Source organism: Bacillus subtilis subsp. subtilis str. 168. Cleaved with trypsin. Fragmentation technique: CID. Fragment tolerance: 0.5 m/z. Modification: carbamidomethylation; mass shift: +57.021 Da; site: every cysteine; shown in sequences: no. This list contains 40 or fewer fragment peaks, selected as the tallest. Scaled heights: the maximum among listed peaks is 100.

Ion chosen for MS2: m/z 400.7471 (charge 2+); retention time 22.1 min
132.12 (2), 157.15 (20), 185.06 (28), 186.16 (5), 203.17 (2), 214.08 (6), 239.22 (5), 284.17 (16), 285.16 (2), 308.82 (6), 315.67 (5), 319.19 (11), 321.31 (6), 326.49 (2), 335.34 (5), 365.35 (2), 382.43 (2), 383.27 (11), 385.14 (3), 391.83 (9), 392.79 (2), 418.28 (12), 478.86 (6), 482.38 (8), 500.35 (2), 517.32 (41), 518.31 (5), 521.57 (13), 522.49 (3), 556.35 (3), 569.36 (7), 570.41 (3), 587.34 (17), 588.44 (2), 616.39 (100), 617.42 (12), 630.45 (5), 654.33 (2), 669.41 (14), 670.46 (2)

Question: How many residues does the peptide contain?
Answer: Residue count: 8.

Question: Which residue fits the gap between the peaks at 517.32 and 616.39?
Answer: Gap 99.07: valine (V), residue mass 99.07.

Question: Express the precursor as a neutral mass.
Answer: 799.480 Da; that is (m/z − 1.00728) times 2.

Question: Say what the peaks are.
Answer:
319.19  y3+ +GDK
418.28  y4+ +V
517.32  y5+ +V
616.39  y6+ +V
308.82  y6++
185.06  b2+ +AL
284.17  b3+ +V
383.27  b4+ +V
482.38  b5+ +V
654.33  b7+ +GD
157.15  a2+
391.83  p-H2O++
518.31  y5+ 13C
617.42  y6+ 13C

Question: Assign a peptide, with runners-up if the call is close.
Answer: ALVVVGDK (high, 99%)

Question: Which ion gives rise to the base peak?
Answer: m/z 616.39 is due to y6+, that is, the last 6 residues (VVVGDK), charge 1+.

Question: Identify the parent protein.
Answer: Small ribosomal subunit protein uS5 (rpsE, P21467), residues 35 to 42.

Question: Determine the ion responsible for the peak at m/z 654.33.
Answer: You are looking at b7+ at m/z 654.33, which corresponds to the first 7 residues (ALVVVGD), charge 1+.